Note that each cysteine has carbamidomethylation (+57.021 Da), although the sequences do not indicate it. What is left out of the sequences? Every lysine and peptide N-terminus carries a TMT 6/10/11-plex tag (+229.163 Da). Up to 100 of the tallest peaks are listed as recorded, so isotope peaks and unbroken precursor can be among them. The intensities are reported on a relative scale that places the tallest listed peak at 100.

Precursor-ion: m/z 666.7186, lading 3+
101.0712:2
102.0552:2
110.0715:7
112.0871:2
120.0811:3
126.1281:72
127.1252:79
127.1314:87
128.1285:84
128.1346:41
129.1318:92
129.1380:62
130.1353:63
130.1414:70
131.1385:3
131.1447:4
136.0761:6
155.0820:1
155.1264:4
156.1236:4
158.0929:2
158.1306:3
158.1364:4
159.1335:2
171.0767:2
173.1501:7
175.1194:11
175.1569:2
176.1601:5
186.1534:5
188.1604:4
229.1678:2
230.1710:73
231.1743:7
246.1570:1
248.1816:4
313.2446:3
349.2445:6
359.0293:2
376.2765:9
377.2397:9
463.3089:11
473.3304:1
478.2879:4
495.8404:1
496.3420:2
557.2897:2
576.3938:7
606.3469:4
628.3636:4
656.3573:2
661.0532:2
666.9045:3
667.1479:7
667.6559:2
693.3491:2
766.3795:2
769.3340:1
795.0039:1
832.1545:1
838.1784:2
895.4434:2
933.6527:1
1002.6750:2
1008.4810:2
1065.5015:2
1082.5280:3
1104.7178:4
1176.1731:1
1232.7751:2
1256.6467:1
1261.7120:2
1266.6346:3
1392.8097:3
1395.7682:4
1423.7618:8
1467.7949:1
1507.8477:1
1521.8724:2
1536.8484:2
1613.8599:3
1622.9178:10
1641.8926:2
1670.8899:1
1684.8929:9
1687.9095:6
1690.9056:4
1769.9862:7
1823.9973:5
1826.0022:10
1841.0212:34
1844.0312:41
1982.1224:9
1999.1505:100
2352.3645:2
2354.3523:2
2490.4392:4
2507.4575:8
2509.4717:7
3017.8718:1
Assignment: FTQCQNGKISK (confidence 0.90)
Elemental formula: C79[13C]12H151N20[15N]3O24S; Backbone bonds with an ion: 10 of 10; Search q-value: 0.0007; Protein match: Structural maintenance of chromosomes protein 2 (SMC2, O95347); Position in protein: 1171-1181; Taxon: Homo sapiens; Neutral mass: 1997.134 Da; Residues whose order the peaks leave open: none
Explained peaks: {"101.07": "imm(Q)", "120.08": "imm(F)", "126.13": "reporter", "127.13": "reporter", "127.13": "reporter", "128.13": "reporter", "128.13": "reporter", "129.13": "reporter", "129.14": "reporter", "130.14": "reporter", "130.14": "reporter", "131.14": "reporter", "131.14": "reporter", "230.17": "whole tag", "231.17": "whole tag iso1", "349.24": "a1", "376.28": "y1", "377.24": "b1", "463.31": "y2", "478.29": "b2", "495.84": "y5^2", "576.39": "y3", "606.35": "b3", "766.38": "b4", "933.65": "y4", "1008.48": "b6", "1065.50": "b7", "1104.72": "y6", "1232.78": "y7", "1392.81": "y8"}

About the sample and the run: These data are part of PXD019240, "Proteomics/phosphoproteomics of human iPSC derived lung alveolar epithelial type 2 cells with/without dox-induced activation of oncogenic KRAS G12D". organism=Homo sapiens. Conditions of this sample: strain: iPSC line with NKX2-1 GFP and SFTPC tdTomato reporters; material: iPSC-derived alveolar epithelial type 2 cells; genotype: doxycycline-inducible KRAS G12D in AAVS1; extract: whole proteome; tmt mix: doxycycline vs vehicle. For digestion, trypsin was used. Measured on Q Exactive HF-X. Fragment peaks have been charge-reduced to 1+ wherever their charge could be determined.